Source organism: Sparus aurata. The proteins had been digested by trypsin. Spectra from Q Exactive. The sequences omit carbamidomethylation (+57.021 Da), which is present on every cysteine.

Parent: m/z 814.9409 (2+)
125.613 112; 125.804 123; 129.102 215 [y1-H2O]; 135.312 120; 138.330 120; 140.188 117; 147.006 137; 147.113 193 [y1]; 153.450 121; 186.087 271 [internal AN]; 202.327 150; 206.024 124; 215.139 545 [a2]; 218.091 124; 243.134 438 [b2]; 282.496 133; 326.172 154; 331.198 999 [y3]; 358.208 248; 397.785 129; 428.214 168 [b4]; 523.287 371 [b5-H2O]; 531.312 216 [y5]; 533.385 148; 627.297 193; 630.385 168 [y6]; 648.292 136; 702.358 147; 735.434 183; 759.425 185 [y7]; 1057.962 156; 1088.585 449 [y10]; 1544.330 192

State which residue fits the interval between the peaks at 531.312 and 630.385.
Measured gap 99.073 versus residue mass 99.068: a match to valine (V).

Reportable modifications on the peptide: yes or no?
No reportable modification.

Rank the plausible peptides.
ELANISEIEVSIPSK 99%

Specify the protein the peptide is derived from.
Vigilin (HDLBP, A0A671VJ82), residues 653 to 667.

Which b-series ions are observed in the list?
b2 and b4.

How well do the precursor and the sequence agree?
Error +0.2 ppm vs. calculated m/z 814.9407.